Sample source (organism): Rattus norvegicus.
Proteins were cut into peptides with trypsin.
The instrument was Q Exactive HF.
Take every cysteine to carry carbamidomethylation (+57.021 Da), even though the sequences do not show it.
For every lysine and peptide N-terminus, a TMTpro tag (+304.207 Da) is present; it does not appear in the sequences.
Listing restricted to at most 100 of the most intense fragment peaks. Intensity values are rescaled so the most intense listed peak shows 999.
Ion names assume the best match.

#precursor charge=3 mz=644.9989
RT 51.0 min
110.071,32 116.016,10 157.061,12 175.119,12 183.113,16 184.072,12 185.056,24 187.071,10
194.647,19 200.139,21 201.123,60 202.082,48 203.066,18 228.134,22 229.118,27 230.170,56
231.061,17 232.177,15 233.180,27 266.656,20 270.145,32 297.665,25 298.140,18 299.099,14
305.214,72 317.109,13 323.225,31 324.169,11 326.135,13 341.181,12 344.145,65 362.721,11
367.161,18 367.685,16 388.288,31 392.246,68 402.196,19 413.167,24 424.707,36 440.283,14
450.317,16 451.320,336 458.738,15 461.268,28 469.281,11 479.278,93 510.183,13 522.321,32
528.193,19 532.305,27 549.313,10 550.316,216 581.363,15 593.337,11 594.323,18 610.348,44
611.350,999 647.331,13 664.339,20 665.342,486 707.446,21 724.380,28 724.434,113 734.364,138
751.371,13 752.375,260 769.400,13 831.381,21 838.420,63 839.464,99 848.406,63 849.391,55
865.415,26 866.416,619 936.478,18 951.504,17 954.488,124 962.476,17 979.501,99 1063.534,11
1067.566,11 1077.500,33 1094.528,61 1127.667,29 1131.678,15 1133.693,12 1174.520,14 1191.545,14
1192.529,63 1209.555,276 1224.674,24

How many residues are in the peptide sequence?
The peptide has 12 residues.

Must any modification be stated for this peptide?
No, none to report.

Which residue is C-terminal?
Lysine (K).

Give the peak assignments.
y(1) +K (451.320); y(2) +C (611.350); y(3) +I (724.434); y(3)++ (362.721); y(4) +D (839.464); y(5) +D (954.488); y(6) +L (1067.566); b(1) +S (392.246); b(2) +S (479.278); b(3) +A (550.316); b(4) +D (665.342); b(5) +S (752.375); b(6) +N (866.416); b(7) +L (979.501); b(8) +D (1094.528); b(9) +D (1209.555); y(2)-H2O (593.337); y(2)-NH3 (594.323); y(2)-NH3++ (297.665); y(5)-H2O (936.478); b(2)-H2O (461.268); b(3)-H2O (532.305); b(4)-H2O (647.331); b(5)-H2O (734.364); b(6)-H2O (848.406); b(6)-NH3 (849.391); b(7)-NH3 (962.476); b(8)-NH3 (1077.500); b(9)-H2O (1191.545); b(9)-NH3 (1192.529); a(3) (522.321); a(5) (724.380); a(6) (838.420); a(7) (951.504); int. SN-H2O (184.072); int. DS-H2O (185.056); int. AD (187.071); int. NL-CO (200.139); int. LD-CO (201.123); int. SN (202.082); int. DS (203.066); int. NL (228.134); int. LD (229.118); int. DD (231.061); int. DSN-H2O (299.099); int. DSN (317.109); int. LDD (344.145); whole tag (305.214)

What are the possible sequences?
1. SSADSNLDDICK 0.99

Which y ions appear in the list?
y1, y2, y3, y4, y5 and y6.